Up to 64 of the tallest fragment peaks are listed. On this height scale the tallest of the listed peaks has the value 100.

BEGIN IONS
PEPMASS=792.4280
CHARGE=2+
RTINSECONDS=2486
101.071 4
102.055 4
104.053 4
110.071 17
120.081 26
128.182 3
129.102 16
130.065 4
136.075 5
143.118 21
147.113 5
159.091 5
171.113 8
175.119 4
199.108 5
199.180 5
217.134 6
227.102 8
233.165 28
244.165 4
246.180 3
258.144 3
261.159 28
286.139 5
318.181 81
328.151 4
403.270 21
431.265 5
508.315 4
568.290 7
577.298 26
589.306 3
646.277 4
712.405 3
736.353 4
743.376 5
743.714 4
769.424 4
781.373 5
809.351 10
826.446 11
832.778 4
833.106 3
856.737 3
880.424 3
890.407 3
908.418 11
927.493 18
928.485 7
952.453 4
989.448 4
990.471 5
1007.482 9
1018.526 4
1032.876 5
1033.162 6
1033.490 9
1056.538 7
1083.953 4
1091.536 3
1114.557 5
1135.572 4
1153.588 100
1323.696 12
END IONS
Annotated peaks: y1 +K (147.113) | y2 +V (246.180) | y4 +YV (508.315) | y6 +GF (712.405) | y7 +G (769.424) | y8 +G (826.446) | y9 +T (927.493) | y10 +E (1056.538) | y11 +P (1153.588) | y11²⁺ (577.298) | y13 +GL (1323.696) | b2 +FL (261.159) | b3 +G (318.181) | b4 +L (431.265) | y1-H2O (129.102) | y11-H2O (1135.572) | y11-H2O²⁺ (568.290) | a2 (233.165) | a4 (403.270) | internal LG-CO (143.118) | internal LG (171.113) | internal PE-CO (199.108) | internal PE (227.102) | internal PET (328.151) | imm E (102.055) | imm F (120.081) | imm Y (136.075)
Suggested sequence: FLGLPETGGGFYVVK
ID confidence: very high, 99%
Competing matches: -
Chemical formula: C77H114N16O20
Calculated monoisotopic mass: 1582.8395 Da
Explained intensity: 71%
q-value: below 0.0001
From protein: Trypsin-like protein serine protease typically periplasmic contain C-terminal PDZ domain-like protein (Amuc_0670, B2UPX2)
Protein positions: 278-292
Taxon: Akkermansia muciniphila
Neutral mass: 1582.841 Da

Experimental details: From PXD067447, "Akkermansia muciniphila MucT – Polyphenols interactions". The sample derives from Akkermansia muciniphila ATCC BAA-835. The digesting enzyme was trypsin. The spectra come from Orbitrap Exploris 480, and fragmentation was by HCD.